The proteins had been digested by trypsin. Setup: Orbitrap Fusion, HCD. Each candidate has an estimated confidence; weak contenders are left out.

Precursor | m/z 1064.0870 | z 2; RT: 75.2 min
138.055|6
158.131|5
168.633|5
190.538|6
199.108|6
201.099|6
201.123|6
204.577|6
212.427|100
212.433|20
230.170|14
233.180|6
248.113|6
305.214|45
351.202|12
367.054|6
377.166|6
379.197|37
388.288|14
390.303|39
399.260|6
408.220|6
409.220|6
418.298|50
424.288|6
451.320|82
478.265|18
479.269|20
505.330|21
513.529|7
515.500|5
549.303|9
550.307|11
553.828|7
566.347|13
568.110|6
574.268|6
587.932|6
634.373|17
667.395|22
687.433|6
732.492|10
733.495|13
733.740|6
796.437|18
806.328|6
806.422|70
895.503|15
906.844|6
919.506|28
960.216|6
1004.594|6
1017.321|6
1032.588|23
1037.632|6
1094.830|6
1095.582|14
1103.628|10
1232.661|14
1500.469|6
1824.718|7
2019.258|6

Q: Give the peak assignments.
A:
ion	m/z
y1	451.32
b5	806.42
b1	418.30
tag ion	305.21
a1	390.30
b6	919.51
b7	1032.59
y3	667.40
b2	505.33
y4	796.44
b3	634.37
y5	895.50
y7	1095.58
b9	1232.66
y2	566.35
b8	1103.63
a7	1004.59

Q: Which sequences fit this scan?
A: (tmtpro)-ISEGDLIAEVETDK(tmtpro), confident, 99%

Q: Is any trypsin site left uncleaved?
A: None present.

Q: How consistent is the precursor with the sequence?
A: A theoretical m/z of 1064.0875 puts the error at -0.4 ppm.